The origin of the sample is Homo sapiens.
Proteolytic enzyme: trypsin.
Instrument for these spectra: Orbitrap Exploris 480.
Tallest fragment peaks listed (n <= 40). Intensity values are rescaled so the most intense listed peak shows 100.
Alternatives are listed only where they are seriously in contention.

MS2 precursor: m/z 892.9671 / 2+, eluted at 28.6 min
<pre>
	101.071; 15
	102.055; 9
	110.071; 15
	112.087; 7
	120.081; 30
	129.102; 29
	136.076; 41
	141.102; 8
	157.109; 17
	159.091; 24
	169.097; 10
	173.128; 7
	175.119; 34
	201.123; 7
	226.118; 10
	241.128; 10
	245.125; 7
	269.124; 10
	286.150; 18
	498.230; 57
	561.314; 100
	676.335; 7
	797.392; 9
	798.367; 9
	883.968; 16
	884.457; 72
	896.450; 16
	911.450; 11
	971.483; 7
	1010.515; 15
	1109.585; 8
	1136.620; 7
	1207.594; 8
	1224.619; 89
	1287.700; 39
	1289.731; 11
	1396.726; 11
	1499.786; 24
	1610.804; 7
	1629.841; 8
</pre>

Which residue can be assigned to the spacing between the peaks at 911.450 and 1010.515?
The step is 99.065; valine (V) has residue mass 99.068 and matches it.

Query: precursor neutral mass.
The value is 1783.920 Da, the product of (m/z − 1.00728) and 2.

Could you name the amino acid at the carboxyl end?
Residue: arginine (R).

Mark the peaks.
561.314 y4 | 1224.619 b11 | 884.457 precursor-17(2+) | 498.230 b4 | 1287.700 y11 | 175.119 y1 | 159.091 immonium W | 1499.786 y13 | 286.150 b2 | 157.109 y1-18 | 883.968 precursor-18(2+) | 1010.515 b9 | 911.450 b8 | 269.124 b2-17 | 797.392 b14-17(2+) | 798.367 b7 | 102.055 immonium E | 1207.594 b11-17 | 1109.585 b10 | 173.128 int(LS-28) | 201.123 int(LS) | 676.335 y5 | 112.087 immonium R-17 | 245.125 y2-17 | 1610.804 b14

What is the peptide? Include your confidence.
- REPDSNVIVVDWLSR, almost certain